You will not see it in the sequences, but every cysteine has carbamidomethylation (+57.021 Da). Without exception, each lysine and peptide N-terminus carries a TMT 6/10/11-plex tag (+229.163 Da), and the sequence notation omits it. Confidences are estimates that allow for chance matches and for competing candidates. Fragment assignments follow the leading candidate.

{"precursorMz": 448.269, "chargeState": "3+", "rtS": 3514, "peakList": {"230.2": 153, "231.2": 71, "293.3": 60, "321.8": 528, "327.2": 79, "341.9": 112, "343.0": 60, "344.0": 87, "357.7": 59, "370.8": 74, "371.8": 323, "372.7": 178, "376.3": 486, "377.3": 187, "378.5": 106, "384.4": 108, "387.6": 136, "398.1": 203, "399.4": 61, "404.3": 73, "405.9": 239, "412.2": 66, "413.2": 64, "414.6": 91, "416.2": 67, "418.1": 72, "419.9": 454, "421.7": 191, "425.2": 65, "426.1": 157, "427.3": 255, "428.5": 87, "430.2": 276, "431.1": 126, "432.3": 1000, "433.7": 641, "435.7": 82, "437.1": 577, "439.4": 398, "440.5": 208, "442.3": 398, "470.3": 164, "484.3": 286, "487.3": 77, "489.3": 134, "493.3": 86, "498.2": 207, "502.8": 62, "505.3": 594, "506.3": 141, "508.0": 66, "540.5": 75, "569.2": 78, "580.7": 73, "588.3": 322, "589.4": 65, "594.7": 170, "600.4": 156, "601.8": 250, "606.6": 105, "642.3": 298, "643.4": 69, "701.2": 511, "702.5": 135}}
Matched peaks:
* 376.3 = y1 +K
* 505.3 = y2 +E
* 642.3 = y3 +H
* 321.8 = y3^2+
* 493.3 = y6^2+ +MVL
* 489.3 = b2 +QM
* 588.3 = b3 +V
* 701.2 = b4 +L
* 419.9 = b5^2+ +H
* 487.3 = y2-18
* 484.3 = b6^2+ or y6-18^2+
* 442.3 = parent-18^3+
* 506.3 = y2 isotope
* 589.4 = b3 isotope
* 643.4 = y3 isotope
Interpretation: QMVLHEK (very high, 99%)
PTMs: only the fixed ones
Elemental formula: C54[13C]8H105N13[15N]2O15S
Monoisotopic mass: 1341.7844 Da
Share of listed intensity explained: 35%
Organism: Homo sapiens
Observed mass: 1341.785 Da
Order taken from the database: none

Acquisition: The biological source of the sample is Homo sapiens. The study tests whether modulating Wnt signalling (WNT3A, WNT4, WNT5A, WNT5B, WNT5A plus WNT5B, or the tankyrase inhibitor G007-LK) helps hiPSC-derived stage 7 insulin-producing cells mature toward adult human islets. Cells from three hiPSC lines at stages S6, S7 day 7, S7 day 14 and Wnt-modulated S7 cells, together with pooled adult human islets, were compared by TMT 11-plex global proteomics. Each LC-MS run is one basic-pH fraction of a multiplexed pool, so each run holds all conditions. The sample: run type: fraction series; material: hiPSC-derived pancreatic endocrine cells and adult pancreatic islets (mixed in TMT pool); extract: basic pH reversed-phase peptide fraction. The sample was digested using trypsin. Setup: Orbitrap Fusion, CID. The fragment scans are low resolution (about ±0.5 m/z).